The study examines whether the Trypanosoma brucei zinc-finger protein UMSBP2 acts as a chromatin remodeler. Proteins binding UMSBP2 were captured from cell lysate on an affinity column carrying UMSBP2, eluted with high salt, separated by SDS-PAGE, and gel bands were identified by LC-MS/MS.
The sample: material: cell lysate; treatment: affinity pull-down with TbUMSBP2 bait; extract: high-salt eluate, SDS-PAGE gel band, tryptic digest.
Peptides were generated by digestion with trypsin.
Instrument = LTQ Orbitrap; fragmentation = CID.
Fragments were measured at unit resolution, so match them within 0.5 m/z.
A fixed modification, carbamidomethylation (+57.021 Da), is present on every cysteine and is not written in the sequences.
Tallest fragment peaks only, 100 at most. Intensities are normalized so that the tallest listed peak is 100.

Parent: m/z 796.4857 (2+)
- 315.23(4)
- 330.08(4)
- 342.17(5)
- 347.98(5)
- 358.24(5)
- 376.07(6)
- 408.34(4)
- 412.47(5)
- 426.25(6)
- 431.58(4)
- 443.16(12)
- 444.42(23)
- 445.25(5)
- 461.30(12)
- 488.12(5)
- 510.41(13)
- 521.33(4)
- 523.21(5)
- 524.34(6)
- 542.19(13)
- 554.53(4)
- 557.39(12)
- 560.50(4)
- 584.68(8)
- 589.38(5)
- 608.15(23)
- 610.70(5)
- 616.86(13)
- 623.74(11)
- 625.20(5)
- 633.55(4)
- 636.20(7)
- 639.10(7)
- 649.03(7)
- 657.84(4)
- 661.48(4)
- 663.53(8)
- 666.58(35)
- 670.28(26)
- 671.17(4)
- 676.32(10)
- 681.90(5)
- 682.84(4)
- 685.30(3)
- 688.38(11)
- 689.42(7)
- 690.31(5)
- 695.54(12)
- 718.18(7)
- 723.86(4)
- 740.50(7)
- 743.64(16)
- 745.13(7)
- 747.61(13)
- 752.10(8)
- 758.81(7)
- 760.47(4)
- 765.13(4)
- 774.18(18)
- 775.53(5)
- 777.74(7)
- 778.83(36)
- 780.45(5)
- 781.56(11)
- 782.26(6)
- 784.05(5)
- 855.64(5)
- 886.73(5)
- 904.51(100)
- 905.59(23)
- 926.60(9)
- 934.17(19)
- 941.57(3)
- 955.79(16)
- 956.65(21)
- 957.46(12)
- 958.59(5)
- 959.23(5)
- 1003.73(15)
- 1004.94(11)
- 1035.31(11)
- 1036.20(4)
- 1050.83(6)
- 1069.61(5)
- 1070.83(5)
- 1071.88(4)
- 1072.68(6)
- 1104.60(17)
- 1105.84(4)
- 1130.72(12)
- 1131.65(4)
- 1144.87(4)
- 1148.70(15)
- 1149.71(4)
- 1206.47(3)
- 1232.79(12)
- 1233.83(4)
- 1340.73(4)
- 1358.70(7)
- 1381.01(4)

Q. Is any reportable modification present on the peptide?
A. No modification to report.

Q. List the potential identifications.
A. FLVQTVPLHLPLSK (0.99)

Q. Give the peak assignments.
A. 444.42 (y4); 557.39 (y5); 904.51 (y8); 1003.73 (y9); 1104.60 (y10); 1232.79 (y11); 616.86 (y11++); 666.58 (y12++); 589.38 (b5); 688.38 (b6); 1148.70 (b10); 1358.70 (b12); 426.25 (y4-H2O); 342.17 (b3-H2O); 670.28 (b6-H2O); 1130.72 (b10-H2O); 445.25 (y4 M+1); 671.17 (b6-H2O M+1); 905.59 (y8 M+1); 1149.71 (b10 M+1); 1233.83 (y11 M+1)

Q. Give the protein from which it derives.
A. Uncharacterized protein (Tb11.02.5510, Q384Q4), residues 136 to 149.

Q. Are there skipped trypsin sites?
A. No.

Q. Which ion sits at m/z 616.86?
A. The ion y11++ accounts for m/z 616.86: the last 11 residues (QTVPLHLPLSK), charge 2+.